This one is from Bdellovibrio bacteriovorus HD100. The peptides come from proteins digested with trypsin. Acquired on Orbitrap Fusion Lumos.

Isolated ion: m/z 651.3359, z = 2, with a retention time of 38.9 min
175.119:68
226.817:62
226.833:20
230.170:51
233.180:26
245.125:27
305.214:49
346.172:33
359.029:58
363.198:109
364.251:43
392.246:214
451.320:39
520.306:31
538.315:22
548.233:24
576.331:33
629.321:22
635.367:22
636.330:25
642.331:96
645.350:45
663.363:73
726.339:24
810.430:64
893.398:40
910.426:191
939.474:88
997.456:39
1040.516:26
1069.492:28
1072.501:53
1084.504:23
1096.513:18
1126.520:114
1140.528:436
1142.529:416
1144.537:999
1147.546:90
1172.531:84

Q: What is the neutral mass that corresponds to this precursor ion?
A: Computed: 1300.657 Da. Method: (m/z − 1.00728) × 2.

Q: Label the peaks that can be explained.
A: 175.119 y1 | 245.125 y2-NH3 | 305.214 cleaved tag | 346.172 y3-NH3 | 363.198 y3 | 364.251 a1 | 392.246 b1 | 548.233 PSSFE internal | 576.331 b3 | 635.367 a4 | 642.331 prec-H2O(2+) | 645.350 b4-H2O | 663.363 b4 | 726.339 y6 | 810.430 b5 | 893.398 y8-NH3 | 910.426 y8 | 939.474 b6 | 1040.516 b7

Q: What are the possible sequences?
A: (tmtpro)-SPSSFETSR - almost certain

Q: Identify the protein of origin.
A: Uncharacterized protein (Bd0647, Q6MQ38), residues 102 to 110.

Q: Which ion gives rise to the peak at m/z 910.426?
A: What appears at m/z 910.426 is y8, namely the last 8 residues (PSSFETSR), charge 1+.

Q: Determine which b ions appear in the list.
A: b1, b3, b4, b5, b6 and b7.

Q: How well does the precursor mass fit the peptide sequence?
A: From the calculated m/z, 651.3365, an error of -0.9 ppm follows.